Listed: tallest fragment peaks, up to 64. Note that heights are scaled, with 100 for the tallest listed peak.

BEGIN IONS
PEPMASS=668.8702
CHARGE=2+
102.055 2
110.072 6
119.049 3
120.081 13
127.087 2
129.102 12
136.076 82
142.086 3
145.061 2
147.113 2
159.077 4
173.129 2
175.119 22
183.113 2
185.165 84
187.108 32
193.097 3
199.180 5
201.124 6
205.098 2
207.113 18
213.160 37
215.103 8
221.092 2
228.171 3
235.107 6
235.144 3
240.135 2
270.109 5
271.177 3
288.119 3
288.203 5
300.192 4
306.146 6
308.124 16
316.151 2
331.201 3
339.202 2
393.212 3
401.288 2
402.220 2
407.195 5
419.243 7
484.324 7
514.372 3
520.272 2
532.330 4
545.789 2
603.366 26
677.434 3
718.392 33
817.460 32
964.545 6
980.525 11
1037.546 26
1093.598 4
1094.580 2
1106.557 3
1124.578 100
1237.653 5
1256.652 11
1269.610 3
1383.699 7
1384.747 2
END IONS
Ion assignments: 175.119 -> y1; 288.203 -> y2; 419.243 -> y3; 532.330 -> y4; 603.366 -> y5; 718.392 -> y6; 817.460 -> y7; 980.525 -> y8; 1037.546 -> y9; 1124.578 -> y10; 1237.653 -> y11; 213.160 -> b2; 300.192 -> b3; 520.272 -> b5; 271.177 -> y2-NH3; 402.220 -> y3-NH3; 1106.557 -> y10-H2O; 339.202 -> b4-H2O; 185.165 -> a2; 145.061 -> internal-SG; 173.129 -> internal-LS-CO; 183.113 -> internal-LS-H2O; 187.108 -> internal-VD-CO; 193.097 -> internal-GY-CO; 201.124 -> internal-LS; 215.103 -> internal-VD; 221.092 -> internal-GY; 308.124 -> internal-SGY; 407.195 -> internal-SGYV; 136.076 -> imm. Y
Suggested sequence: VLSGYVDAIMIR [99%]
Modified residues: none | Precursor mass error: +2.8 ppm | Bond coverage: 11 of 11 | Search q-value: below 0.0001 | Source protein: Ornithine carbamoyltransferase (argF, P18186) | Species: Bacillus subtilis | Precursor neutral mass: 1335.726 Da | Stretches of unproven order: none

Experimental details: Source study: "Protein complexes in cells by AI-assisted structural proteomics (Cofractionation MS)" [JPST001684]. Origin (species): Bacillus subtilis subsp. subtilis str. 168. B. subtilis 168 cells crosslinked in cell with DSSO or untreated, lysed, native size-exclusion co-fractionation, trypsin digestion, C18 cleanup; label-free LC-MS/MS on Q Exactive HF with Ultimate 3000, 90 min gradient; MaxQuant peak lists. Protease for the digest: trypsin.